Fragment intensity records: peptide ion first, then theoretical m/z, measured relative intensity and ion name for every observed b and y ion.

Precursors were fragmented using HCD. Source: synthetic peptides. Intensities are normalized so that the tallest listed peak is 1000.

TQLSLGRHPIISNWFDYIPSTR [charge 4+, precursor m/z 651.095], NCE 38
(175.12, 96) "y1"
(230.11, 189) "b2"
(230.63, 106) "y4(2+)"
(276.17, 29) "y2"
(343.20, 36) "b3"
(363.20, 84) "y3"
(430.23, 19) "b4"
(447.25, 43) "b8(2+)"
(460.25, 1000) "y4"
(495.78, 35) "b9(2+)"
(543.31, 12) "b5"
(552.32, 145) "b10(2+)"
(573.34, 111) "y5"
(584.32, 8) "b15(3+)"
(600.34, 7) "b6"
(608.86, 113) "b11(2+)"
(652.38, 40) "b12(2+)"
(709.40, 183) "b13(2+)"
(736.40, 152) "y6"
(756.44, 53) "b7"
(802.44, 70) "b14(2+)"
(806.41, 7) "y13(2+)"
(851.43, 202) "y7"
(875.97, 20) "b15(2+)"
(893.50, 120) "b8"
(933.49, 84) "b16(2+)"
(998.49, 28) "y8"
(1103.63, 39) "b10"
(1216.72, 33) "b11"
(1417.79, 20) "b13"

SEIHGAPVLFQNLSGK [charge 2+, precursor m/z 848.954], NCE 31
(147.11, 51) "y1"
(204.13, 172) "y2"
(217.08, 156) "b2"
(291.17, 306) "y3"
(330.17, 36) "b3"
(404.25, 88) "y4"
(452.75, 10) "b9(2+)"
(467.22, 425) "b4"
(518.29, 164) "y5"
(524.25, 353) "b5"
(526.28, 32) "b10(2+)"
(590.31, 17) "b11(2+)"
(595.28, 784) "b6"
(646.35, 149) "y6"
(684.38, 756) "y13(2+)"
(692.34, 10) "b7"
(703.88, 16) "b13(2+)"
(740.92, 191) "y14(2+)"
(791.40, 155) "b8"
(793.42, 203) "y7"
(805.44, 16) "y15(2+)"
(904.49, 166) "b9"
(906.50, 148) "y8"
(1005.57, 29) "y9"
(1051.56, 133) "b10"
(1102.63, 1000) "y10"
(1173.66, 170) "y11"
(1179.62, 62) "b11"
(1230.68, 563) "y12"
(1293.66, 73) "b12"
(1367.74, 95) "y13"
(1406.74, 60) "b13"
(1493.77, 28) "b14"

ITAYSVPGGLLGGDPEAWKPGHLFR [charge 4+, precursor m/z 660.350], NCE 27
(175.12, 15) "y1"
(215.14, 73) "b2"
(286.18, 8) "b3"
(315.18, 12) "y5(2+)"
(322.19, 9) "y2"
(363.71, 14) "y6(2+)"
(427.75, 12) "y7(2+)"
(435.27, 9) "y3"
(446.58, 64) "y11(3+)"
(449.24, 18) "b4"
(484.92, 4) "y12(3+)"
(503.92, 3) "y13(3+)"
(520.79, 9) "y8(2+)"
(522.93, 11) "y14(3+)"
(536.27, 15) "b5"
(556.31, 39) "y9(2+)"
(560.63, 105) "y15(3+)"
(598.32, 4) "y16(3+)"
(617.33, 105) "y17(3+)"
(620.83, 11) "y10(2+)"
(629.35, 9) "y5"
(635.34, 121) "b6"
(636.34, 43) "y18(3+)"
(668.69, 344) "y19(3+)"
(669.36, 775) "y11(2+)"
(701.71, 14) "y20(3+)"
(726.40, 216) "y6"
(726.87, 35) "y12(2+)"
(732.39, 2) "b7"
(755.38, 153) "y13(2+)"
(783.89, 1000) "y14(2+)"
(789.41, 5) "b8"
(808.75, 2) "y23(3+)"
(840.44, 318) "y15(2+)"
(842.44, 20) "y24(3+)"
(846.44, 104) "b9"
(854.50, 43) "y7"
(896.98, 15) "y16(2+)"
(925.49, 19) "y17(2+)"
(954.00, 45) "y18(2+)"
(959.52, 92) "b10"
(1002.53, 118) "y19(2+)"
(1040.58, 26) "y8"
(1095.58, 7) "y21(2+)"
(1111.62, 11) "y9"
(1240.66, 4) "y10"
(1337.71, 15) "y11"
(1566.78, 2) "y14"

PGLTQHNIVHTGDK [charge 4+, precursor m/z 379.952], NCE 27
(147.11, 390) "y1"
(155.08, 281) "b2"
(210.61, 83) "y4(2+)"
(262.14, 143) "y2"
(268.17, 209) "b3"
(279.14, 250) "y5(2+)"
(295.16, 57) "y8(3+)"
(317.67, 211) "b6(2+)"
(319.16, 405) "y3"
(328.67, 70) "y6(2+)"
(340.85, 167) "y9(3+)"
(366.53, 183) "b10(3+)"
(369.21, 179) "b4"
(374.69, 1000) "b7(2+)"
(385.21, 138) "y7(2+)"
(400.22, 71) "b11(3+)"
(419.22, 86) "b12(3+)"
(420.21, 961) "y4"
(431.23, 656) "b8(2+)"
(442.24, 156) "y8(2+)"
(454.91, 163) "y12(3+)"
(457.57, 357) "b13(3+)"
(473.92, 457) "y13(3+)"
(480.77, 105) "b9(2+)"
(497.27, 165) "b5"
(510.76, 648) "y9(2+)"
(549.30, 56) "b10(2+)"
(557.27, 600) "y5"
(574.79, 41) "y10(2+)"
(625.32, 434) "y11(2+)"
(634.33, 70) "b6"
(656.34, 329) "y6"
(748.37, 70) "b7"
(769.42, 70) "y7"
(861.46, 53) "b8"
(883.46, 139) "y8"
(960.53, 52) "b9"
(1020.52, 63) "y9"

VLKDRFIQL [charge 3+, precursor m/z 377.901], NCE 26
(132.10, 1000) "y1"
(213.16, 598) "b2"
(260.16, 58) "y2"
(306.70, 172) "b5(2+)"
(373.24, 603) "y3"
(380.23, 482) "b6(2+)"
(436.77, 721) "b7(2+)"
(456.28, 26) "b4"
(460.27, 111) "y7(2+)"
(500.80, 501) "b8(2+)"
(516.81, 104) "y8(2+)"
(612.38, 62) "b5"
(759.45, 254) "b6"
(791.44, 49) "y6"
(872.54, 202) "b7"

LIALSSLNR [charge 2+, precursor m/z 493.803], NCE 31
(175.12, 63) "y1"
(227.18, 363) "b2"
(289.16, 20) "y2"
(298.21, 190) "b3"
(402.25, 16) "y3"
(489.28, 62) "y4"
(576.31, 371) "y5"
(689.39, 266) "y6"
(760.43, 1000) "y7"
(873.52, 44) "y8"

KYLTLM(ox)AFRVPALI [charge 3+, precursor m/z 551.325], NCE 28
(132.10, 354) "y1"
(245.19, 88) "y2"
(292.17, 15) "b2"
(383.71, 12) "b6(2+)"
(405.25, 22) "b3"
(413.28, 19) "y4"
(419.23, 3) "b7(2+)"
(506.30, 12) "b4"
(570.82, 47) "b9(2+)"
(619.38, 42) "b5"
(620.35, 143) "b10(2+)"
(668.45, 7) "y6"
(668.88, 41) "b11(2+)"
(704.39, 1000) "b12(2+)"
(760.94, 684) "b13(2+)"
(766.42, 7) "b6"
(815.51, 10) "y7"
(837.45, 7) "b7"
(886.55, 23) "y8"
(984.52, 5) "b8"
(1033.59, 3) "y9"
(1140.62, 4) "b9"
(1239.69, 9) "b10"
(1407.78, 6) "b12"